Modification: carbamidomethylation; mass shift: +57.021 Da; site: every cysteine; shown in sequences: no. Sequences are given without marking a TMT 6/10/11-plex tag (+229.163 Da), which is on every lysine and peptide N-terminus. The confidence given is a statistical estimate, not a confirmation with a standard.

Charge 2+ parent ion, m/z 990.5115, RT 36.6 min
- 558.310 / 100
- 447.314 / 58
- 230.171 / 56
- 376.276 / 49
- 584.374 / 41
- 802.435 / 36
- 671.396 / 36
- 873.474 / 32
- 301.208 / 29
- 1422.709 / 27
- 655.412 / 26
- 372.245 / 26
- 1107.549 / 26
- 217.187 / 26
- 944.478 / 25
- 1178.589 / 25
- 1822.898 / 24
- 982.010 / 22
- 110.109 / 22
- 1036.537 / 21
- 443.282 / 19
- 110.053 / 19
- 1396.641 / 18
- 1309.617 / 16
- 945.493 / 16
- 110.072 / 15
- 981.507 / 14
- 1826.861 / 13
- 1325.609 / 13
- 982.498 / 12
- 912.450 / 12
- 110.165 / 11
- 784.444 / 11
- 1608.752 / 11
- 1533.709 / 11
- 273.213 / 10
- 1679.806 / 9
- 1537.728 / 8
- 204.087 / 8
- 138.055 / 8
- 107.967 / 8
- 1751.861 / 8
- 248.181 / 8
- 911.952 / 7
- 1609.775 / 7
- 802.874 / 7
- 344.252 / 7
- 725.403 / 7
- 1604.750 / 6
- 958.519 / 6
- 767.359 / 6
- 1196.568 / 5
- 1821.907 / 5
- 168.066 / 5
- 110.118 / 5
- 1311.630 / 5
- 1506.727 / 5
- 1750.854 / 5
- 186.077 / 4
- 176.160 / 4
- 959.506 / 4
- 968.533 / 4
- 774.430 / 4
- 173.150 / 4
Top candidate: AAADLMAYCEAHAK
Reliability: confident, 99%
Mods: only the fixed ones | Precursor error: +3.7 ppm | Backbone bonds with an ion: 13 of 13 | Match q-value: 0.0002
Assignments:
- 558.310 / 100 b4
- 447.314 / 58 y2
- 230.171 / 56 tag ion
- 376.276 / 49 y1
- 584.374 / 41 y3
- 802.435 / 36 b6
- 671.396 / 36 b5
- 873.474 / 32 b7
- 301.208 / 29 b1
- 1422.709 / 27 y10
- 655.412 / 26 y4
- 372.245 / 26 b2
- 1107.549 / 26 y7
- 217.187 / 26 ?
- 944.478 / 25 y6
- 1178.589 / 25 y8
- 1822.898 / 24 ?
- 982.010 / 22 prec-NH3^2
- 110.109 / 22 ?
- 1036.537 / 21 b8
- 443.282 / 19 b3
- 110.053 / 19 ?
- 1396.641 / 18 b11
- 1309.617 / 16 y9
- 945.493 / 16 ?
- 110.072 / 15 H immonium
- 981.507 / 14 prec-H2O^2
- 1826.861 / 13 ?
- 1325.609 / 13 b10
- 982.498 / 12 ?
- 912.450 / 12 ?
- 110.165 / 11 ?
- 784.444 / 11 y5
- 1608.752 / 11 ?
- 1533.709 / 11 b12
- 273.213 / 10 a1
- 1679.806 / 9 y13
- 1537.728 / 8 y11
- 204.087 / 8 ?
- 138.055 / 8 ?
- 107.967 / 8 ?
- 1751.861 / 8 ?
- 248.181 / 8 ?
- 911.952 / 7 ?
- 1609.775 / 7 ?
- 802.874 / 7 b13^2
- 344.252 / 7 a2
- 725.403 / 7 ?
- 1604.750 / 6 b13
- 958.519 / 6 ?
- 767.359 / 6 b12^2
- 1196.568 / 5 b9
- 1821.907 / 5 ?
- 168.066 / 5 ?
- 110.118 / 5 ?
- 1311.630 / 5 ?
- 1506.727 / 5 ?
- 1750.854 / 5 ?
- 186.077 / 4 ?
- 176.160 / 4 ?
- 959.506 / 4 ?
- 968.533 / 4 ?
- 774.430 / 4 ?
- 173.150 / 4 ?

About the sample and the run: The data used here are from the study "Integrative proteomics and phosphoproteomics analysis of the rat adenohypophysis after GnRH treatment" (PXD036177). Material from Rattus norvegicus was analysed. Recorded for this sample: material: adenohypophysis; multiplexed conditions: negative control and GnRH (gonadorelin) treated. Proteolysis: trypsin. Acquired on Q Exactive HF with HCD.